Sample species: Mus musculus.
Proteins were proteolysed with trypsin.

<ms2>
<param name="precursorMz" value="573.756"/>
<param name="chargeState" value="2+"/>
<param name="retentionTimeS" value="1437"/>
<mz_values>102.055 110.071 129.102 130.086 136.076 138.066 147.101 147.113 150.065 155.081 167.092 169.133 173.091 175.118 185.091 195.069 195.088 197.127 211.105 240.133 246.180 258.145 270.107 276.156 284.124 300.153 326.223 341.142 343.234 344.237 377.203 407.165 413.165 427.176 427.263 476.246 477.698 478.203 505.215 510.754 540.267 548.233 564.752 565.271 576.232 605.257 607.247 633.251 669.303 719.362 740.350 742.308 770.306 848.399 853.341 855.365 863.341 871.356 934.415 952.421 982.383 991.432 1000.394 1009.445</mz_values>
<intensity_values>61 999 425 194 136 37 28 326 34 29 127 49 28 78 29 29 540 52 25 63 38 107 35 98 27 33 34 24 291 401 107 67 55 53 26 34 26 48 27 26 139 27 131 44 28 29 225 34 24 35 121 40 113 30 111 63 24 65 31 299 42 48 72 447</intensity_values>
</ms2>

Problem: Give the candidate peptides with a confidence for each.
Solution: HGPDAEYTEK, probability 0.99

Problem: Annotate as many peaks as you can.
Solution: 102.055 imm. E, 110.071 imm. H, 129.102 y1-H2O, 130.086 y1-NH3, 136.076 imm. Y, 147.113 y1, 155.081 GP internal, 167.092 a2, 195.088 b2, 258.145 y2-H2O, 270.107 GPD internal, 276.156 y2, 284.124 PDA internal, 341.142 GPDA internal, 377.203 y3, 407.165 b4, 413.165 PDAE internal, 427.176 b8-H2O++, 478.203 b5, 540.267 y4, 564.752 p-H2O++, 576.232 PDAEY internal, 607.247 b6, 669.303 y5, 740.350 y6, 770.306 b7, 853.341 b8-H2O, 855.365 y7, 871.356 b8, 934.415 y8-H2O, 952.421 y8, 982.383 b9-H2O, 991.432 y9-H2O, 1000.394 b9, 1009.445 y9

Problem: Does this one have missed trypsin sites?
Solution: No, none.

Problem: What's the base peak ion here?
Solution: The signal at m/z 110.071 is annotated imm. H: the immonium ion of histidine.

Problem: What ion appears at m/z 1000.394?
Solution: At m/z 1000.394 the ion is b9, which denotes the first 9 residues (HGPDAEYTE), charge 1+.

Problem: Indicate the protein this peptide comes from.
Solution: Ephrin type-B receptor 3 (Ephb3, P54754), residues 582 to 591.